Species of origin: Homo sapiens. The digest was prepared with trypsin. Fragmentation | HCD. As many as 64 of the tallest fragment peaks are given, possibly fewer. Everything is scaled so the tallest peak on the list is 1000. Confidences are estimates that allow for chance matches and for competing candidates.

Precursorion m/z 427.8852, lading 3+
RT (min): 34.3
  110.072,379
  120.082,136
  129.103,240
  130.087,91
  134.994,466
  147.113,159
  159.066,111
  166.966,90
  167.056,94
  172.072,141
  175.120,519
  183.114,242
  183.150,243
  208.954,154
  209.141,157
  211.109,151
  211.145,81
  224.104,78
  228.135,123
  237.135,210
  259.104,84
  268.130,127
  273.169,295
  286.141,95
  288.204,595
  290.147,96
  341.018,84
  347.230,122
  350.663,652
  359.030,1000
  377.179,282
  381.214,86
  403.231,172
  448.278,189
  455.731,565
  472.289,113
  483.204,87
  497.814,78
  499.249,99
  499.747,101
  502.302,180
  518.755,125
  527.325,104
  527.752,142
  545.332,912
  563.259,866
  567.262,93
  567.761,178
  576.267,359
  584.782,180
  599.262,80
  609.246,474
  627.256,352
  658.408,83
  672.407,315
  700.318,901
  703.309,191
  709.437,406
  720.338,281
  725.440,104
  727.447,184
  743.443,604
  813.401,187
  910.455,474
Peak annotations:
- 110.072: imm(H)
- 175.120: y1
- 211.109: b2-NH3
- 228.135: b2
- 259.104: internal NGS
- 268.130: b3-NH3
- 290.147: y2
- 350.663: y5^2
- 377.179: y3
- 455.731: y7^2
- 499.249: y8^2
- 499.747: y8^2 13C
- 518.755: y9-H2O^2
- 563.259: y4
- 576.267: y10-NH3^2
- 584.782: y10^2
- 700.318: y5
- 813.401: y6
- 910.455: y7
Proposed peptide: LNGSPIHWSDR
ID confidence: 99%
Theoretical neutral mass: 1280.6262 Da
Precursor mass error: +5.9 ppm
Intensity explained: 38%
Bonds covered: 10 of 10
Neutral mass: 1280.634 Da